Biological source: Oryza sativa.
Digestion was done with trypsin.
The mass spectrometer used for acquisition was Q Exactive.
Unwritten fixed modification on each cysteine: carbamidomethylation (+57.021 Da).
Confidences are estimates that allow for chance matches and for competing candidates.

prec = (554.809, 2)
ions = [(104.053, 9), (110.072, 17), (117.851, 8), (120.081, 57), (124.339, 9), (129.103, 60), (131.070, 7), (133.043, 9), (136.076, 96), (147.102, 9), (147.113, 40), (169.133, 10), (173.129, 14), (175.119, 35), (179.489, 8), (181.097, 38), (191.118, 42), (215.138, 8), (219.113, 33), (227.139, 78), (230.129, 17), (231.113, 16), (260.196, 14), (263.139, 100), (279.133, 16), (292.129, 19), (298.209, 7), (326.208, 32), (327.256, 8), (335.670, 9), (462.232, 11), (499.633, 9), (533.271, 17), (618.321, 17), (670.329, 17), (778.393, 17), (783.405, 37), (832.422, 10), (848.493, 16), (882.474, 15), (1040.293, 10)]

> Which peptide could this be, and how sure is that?
[+42.0106]-ALVLHAGSGNK [almost certain, 99%]

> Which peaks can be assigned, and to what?
110.072: imm. H
129.103: y_1-H2O
147.113: y_1
227.139: b_2
298.209: a_3
326.208: b_3
335.670: y_7++
462.232: y_5
533.271: y_6
670.329: y_7
783.405: y_8
882.474: y_9